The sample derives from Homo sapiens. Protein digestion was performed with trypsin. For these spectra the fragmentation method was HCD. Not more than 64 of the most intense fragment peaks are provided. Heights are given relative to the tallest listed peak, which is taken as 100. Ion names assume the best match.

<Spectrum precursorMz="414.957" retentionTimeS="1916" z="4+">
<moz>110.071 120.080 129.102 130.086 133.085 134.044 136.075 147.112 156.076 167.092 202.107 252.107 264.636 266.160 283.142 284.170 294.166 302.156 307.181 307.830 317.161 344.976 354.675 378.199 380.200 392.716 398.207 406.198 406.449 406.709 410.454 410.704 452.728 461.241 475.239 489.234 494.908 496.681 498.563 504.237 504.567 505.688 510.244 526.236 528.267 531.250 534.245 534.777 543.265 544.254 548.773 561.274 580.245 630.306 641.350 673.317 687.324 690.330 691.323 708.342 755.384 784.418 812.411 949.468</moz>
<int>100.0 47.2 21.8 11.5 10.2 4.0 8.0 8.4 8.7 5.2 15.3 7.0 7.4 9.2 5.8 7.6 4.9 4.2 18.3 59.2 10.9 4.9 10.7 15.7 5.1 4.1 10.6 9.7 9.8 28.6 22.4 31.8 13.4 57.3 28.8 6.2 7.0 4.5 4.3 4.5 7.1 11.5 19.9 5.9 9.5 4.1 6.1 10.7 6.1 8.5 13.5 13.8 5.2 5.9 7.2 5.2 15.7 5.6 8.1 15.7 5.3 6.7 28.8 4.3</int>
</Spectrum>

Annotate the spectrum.
147.112 → y1
284.170 → y2
561.274 → y4
708.342 → y5
354.675 → y5(2+)
406.198 → y10(3+)
294.166 → b2
528.267 → b4
264.636 → b4(2+)
641.350 → b5
755.384 → b6
378.199 → b6(2+)
812.411 → b7
406.709 → b7(2+)
949.468 → b8
475.239 → b8(2+)
317.161 → b8(3+)
548.773 → b9(2+)
630.306 → b10(2+)
687.324 → b11(2+)
504.237 → b12(3+)
129.102 → y1-H2O
130.086 → y1-NH3
266.160 → y2-H2O
380.200 → y3-H2O
543.265 → y4-H2O
691.323 → y5-NH3
673.317 → y11-H2O(2+)
784.418 → a7
410.454 → precursor-H2O(4+)
410.704 → precursor-NH3(4+)
252.107 → internal NH
110.071 → imm. H
120.080 → imm. F
136.075 → imm. Y
504.567 → b12(3+) iso1

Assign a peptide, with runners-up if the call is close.
HRFSINGHFYNHK
Confidence in the match: 0.99